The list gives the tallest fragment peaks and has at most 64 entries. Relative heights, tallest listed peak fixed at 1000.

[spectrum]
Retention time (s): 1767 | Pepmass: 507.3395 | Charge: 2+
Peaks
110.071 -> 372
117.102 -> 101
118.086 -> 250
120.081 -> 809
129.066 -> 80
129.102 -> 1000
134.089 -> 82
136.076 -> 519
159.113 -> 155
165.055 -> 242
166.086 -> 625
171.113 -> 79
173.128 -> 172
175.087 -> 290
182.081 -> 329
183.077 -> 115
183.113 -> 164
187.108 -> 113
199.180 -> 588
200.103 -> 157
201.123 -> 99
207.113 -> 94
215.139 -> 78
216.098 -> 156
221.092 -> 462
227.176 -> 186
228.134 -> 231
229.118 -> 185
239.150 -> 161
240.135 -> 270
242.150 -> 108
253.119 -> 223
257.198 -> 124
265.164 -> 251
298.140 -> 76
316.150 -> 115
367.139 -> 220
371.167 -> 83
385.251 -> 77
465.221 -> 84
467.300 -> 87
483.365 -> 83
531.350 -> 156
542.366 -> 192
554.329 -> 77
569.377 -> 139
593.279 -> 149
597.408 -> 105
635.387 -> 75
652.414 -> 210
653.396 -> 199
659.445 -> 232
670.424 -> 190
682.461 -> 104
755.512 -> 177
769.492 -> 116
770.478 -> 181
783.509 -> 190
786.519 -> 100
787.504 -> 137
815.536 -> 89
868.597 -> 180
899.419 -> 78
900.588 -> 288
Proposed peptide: ILQKKVSVV
Estimated confidence: 99%
Formula: C47H88N12O12
Precursor error: -0.0 ppm
Intensity explained: 16%
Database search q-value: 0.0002
Protein match: Integrin alpha-X (ITGAX, P20702)
Residues: 1059-1067
Protein's organism: Homo sapiens
Precursor neutral mass: 1012.664 Da
Ions assigned:
  199.180 a2
  900.588 y8
  118.086 y1
  659.445 y6
  227.176 b2
  770.478 y7-NH3
  531.350 y5
  787.504 y7
  769.492 y7-H2O

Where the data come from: Sampled organism(s): Homo sapiens. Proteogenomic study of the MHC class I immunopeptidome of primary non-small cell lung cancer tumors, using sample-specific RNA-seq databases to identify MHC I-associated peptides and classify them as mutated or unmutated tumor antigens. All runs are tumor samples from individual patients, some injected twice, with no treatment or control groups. Conditions of this sample: material: lung tumor tissue; clinical group: non-small cell lung carcinoma; extract: MHC class I immunoprecipitation (W6/32), eluted peptides. Data were acquired on peptides that had not been treated with a protease. The spectra were recorded on orbitrap.